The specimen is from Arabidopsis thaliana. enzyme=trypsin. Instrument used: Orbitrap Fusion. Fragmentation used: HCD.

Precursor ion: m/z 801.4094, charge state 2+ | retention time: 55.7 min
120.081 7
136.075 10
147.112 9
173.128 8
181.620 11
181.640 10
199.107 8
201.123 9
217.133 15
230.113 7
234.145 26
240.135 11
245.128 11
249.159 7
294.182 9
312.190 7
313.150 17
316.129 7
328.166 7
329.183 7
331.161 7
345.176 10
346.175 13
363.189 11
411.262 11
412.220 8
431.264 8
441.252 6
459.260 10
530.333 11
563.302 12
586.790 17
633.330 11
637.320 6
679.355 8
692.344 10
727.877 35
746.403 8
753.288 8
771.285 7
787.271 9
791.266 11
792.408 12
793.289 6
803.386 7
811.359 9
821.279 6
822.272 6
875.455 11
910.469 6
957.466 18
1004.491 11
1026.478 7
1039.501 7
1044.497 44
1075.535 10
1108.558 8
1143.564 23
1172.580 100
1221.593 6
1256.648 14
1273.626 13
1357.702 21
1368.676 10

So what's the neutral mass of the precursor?
1600.804 Da, i.e. (m/z − 1.00728) × 2.

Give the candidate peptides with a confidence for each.
FPTLVSHQESLESK 99%

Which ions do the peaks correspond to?
147.112 y(1) +K
234.145 y(2) +S
363.189 y(3) +E
563.302 y(5) +SL
692.344 y(6) +E
957.466 y(8) +HQ
1044.497 y(9) +S
1143.564 y(10) +V
1256.648 y(11) +L
1357.702 y(12) +T
679.355 y(12)²⁺
727.877 y(13)²⁺ +P
245.128 b(2) +FP
346.175 b(3) +T
459.260 b(4) +L
910.469 b(8)
1368.676 b(12)
345.176 y(3)-H2O
803.386 y(7)-NH3
1026.478 y(9)-H2O
328.166 b(3)-H2O
441.252 b(4)-H2O
217.133 a(2)
431.264 a(4)
792.408 parent-H2O²⁺
173.128 int SL-CO
199.107 int PT
201.123 int SL
294.182 int PTL-H2O
312.190 int PTL
411.262 int PTLV
120.081 F immonium